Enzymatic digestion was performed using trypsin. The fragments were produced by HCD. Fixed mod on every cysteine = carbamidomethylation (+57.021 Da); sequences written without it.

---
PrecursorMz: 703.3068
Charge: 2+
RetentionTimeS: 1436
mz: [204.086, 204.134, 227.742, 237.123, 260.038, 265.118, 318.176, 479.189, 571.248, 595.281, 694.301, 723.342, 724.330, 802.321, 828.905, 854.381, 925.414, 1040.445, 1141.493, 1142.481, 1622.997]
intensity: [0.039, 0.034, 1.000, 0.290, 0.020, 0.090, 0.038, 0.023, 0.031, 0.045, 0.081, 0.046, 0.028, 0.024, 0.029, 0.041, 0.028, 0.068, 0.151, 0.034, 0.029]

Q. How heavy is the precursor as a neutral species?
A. Evaluating 2 × (m/z − 1.00728) gives 1404.599 Da.

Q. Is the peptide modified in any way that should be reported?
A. Negative.

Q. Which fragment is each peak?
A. 204.134 is y2 +GK, 318.176 is y3 +N, 595.281 is y5 +NY, 723.342 is y6 +Q, 854.381 is y7 +M, 925.414 is y8 +A, 1040.445 is y9 +D, 1141.493 is y10 +T, 571.248 is y10(2+), 265.118 is b2 +TY, 237.123 is a2, 694.301 is prec-H2O(2+)

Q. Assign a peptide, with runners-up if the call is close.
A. TYTDAMQNYNGK
Reliability: 0.99